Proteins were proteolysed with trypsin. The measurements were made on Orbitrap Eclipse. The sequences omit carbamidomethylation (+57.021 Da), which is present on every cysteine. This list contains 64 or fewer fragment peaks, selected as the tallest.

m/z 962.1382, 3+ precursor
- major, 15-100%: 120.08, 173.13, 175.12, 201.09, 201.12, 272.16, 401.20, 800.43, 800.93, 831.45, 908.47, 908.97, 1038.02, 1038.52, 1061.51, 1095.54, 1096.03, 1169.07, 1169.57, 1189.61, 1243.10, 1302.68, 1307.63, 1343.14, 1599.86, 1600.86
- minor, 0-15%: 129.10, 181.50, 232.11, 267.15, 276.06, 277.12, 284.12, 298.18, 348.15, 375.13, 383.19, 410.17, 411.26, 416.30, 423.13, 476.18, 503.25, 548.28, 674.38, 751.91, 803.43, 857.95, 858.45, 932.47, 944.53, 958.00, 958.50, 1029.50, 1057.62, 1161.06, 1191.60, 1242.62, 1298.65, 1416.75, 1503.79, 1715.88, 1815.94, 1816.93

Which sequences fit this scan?
SLAEFFDCVTDPSLLKEEEEELKR
Confidence: confident, 99%

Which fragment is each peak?
175.12: y(1) +R
416.30: y(3) +LK
674.38: y(5) +EE
803.43: y(6) +E
932.47: y(7) +E
1061.51: y(8) +E
1189.61: y(9) +K
1302.68: y(10) +L
751.91: y(12)^2 +SL
1599.86: y(13) +P
800.43: y(13)^2
857.95: y(14)^2 +D
1815.94: y(15) +T
908.47: y(15)^2
958.00: y(16)^2 +V
1038.02: y(17)^2 +C
1095.54: y(18)^2 +D
1169.07: y(19)^2 +F
201.12: b(2) +SL
272.16: b(3) +A
401.20: b(4) +E
548.28: b(5) +F
1029.50: y(17)-17^2
383.19: b(4)-18
173.13: a(2)
201.09: int. AE
276.06: int. DC
277.12: int. EF
298.18: int. PSL
348.15: int. AEF
375.13: int. DCV
410.17: int. FFD
423.13: int. FDC
476.18: int. DCVT
120.08: immonium F
800.93: y(13)^2 iso1
858.45: y(14)^2 iso1
908.97: y(15)^2 iso1
1038.52: y(17)^2 iso1
1600.86: y(13) iso1

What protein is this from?
Kinesin heavy chain, putative (TGME49_273560, A0A125YU28), residues 169 to 192.

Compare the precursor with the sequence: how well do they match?
A theoretical m/z of 962.1355 puts the error at +2.8 ppm.

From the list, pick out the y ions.
y1, y3, y5, y6, y7, y8, y9, y10, y12, y13, y14, y15, y16, y17, y18 and y19.

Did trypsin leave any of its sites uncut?
2, after K16 and K23.